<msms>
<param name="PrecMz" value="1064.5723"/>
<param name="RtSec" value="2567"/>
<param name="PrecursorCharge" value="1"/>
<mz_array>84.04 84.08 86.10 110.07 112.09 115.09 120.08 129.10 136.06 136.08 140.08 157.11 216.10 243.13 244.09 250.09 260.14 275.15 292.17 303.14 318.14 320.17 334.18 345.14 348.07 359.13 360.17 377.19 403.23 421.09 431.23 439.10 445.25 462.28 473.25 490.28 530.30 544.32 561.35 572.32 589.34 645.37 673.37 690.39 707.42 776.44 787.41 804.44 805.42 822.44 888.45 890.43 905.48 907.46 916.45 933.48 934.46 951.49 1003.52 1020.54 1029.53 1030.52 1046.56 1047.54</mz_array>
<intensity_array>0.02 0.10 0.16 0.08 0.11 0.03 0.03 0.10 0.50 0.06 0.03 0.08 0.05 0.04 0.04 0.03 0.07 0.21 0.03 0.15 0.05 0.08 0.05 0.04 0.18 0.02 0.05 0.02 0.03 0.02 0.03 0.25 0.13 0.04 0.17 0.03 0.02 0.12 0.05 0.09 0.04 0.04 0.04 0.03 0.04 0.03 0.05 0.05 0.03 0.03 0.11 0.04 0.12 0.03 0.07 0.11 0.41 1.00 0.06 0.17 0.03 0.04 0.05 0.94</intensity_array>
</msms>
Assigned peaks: 320.17 -> b(2) +RY, 377.19 -> b(3) +G, 490.28 -> b(4) +L, 589.34 -> b(5) +V, 690.39 -> b(6) +T, 804.44 -> b(7) +N, 933.48 -> b(8) +E, 243.13 -> y(2)-H2O, 473.25 -> b(4)-NH3, 572.32 -> b(5)-NH3, 673.37 -> b(6)-NH3, 787.41 -> b(7)-NH3, 916.45 -> b(8)-NH3, 292.17 -> a(2), 462.28 -> a(4), 561.35 -> a(5), 776.44 -> a(7), 905.48 -> a(8), 1046.56 -> p-H2O, 1047.54 -> p-NH3, 334.18 -> int. YGL, 345.14 -> int. TNE, 84.04 -> imm(E-H2O), 86.10 -> imm(L/I), 112.09 -> imm(R-NH3), 136.08 -> imm(Y)
Potential peptides: {"RYGLVTNEI": "firm"}
PTMs: none | Formula: C47H77N13O15 | Calculated monoisotopic mass: 1063.5662 Da | Precursor mass error: -1.1 ppm | Share of listed intensity explained: 36% | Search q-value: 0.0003 | Protein match: Interferon-induced helicase C domain-containing protein 1 (IFIH1, Q9BYX4) | Location: 806-814 | Species: Homo sapiens | Residues the ladder does not order: R1-Y2

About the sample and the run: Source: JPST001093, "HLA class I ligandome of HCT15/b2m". Species of origin: Homo sapiens. Digestion enzyme: none used. Measured on Q Exactive.